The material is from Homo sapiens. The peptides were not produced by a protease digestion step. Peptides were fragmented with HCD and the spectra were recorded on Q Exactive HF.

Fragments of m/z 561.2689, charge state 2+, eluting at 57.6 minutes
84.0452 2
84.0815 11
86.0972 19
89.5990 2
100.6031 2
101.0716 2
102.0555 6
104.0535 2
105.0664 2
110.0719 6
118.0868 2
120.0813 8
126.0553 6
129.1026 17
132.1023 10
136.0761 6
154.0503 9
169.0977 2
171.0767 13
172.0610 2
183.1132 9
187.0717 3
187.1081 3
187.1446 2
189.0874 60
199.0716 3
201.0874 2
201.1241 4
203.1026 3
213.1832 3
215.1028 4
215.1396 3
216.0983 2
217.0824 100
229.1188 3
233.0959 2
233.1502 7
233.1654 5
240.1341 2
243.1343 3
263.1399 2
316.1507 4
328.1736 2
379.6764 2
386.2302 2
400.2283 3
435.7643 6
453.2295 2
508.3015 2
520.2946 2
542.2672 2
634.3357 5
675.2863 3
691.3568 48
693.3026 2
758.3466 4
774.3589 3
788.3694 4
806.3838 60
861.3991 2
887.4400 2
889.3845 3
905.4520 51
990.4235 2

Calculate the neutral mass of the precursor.
1120.523 Da, from (m/z − 1.00728) × 2.

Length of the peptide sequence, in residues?
Residue count: 10.

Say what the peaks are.
- b2, 217.08
- a2, 189.09
- y7, 806.38
- y8, 905.45
- y6, 691.36
- immonium L/I, 86.10
- y1, 132.10
- y2, 233.15
- immonium E, 102.06
- y5, 634.34
- internal VD, 215.10
- internal EV-CO, 201.12
- y7-H2O, 788.37
- b7, 758.35
- b3, 316.15
- b2-H2O, 199.07
- y2-H2O, 215.14
- b8, 889.38
- internal VD-CO, 187.11
- internal EV, 229.12
- y8-H2O, 887.44
- immonium E-H2O, 84.05
- b7 2+, 379.68
- y4, 520.29
- internal GNR, 328.17
- y8 2+, 453.23
- internal MT, 233.10
- immonium M, 104.05

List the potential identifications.
SEVDGNRMTL
Assignment confidence: 99%
Other possibilities: n/a

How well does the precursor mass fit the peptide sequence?
Expected m/z 561.2664; deviation +4.4 ppm.

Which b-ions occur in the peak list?
b2, b3, b7 and b8.

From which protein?
Cell division control protein 6 homolog (CDC6, Q99741), residues 439 to 448.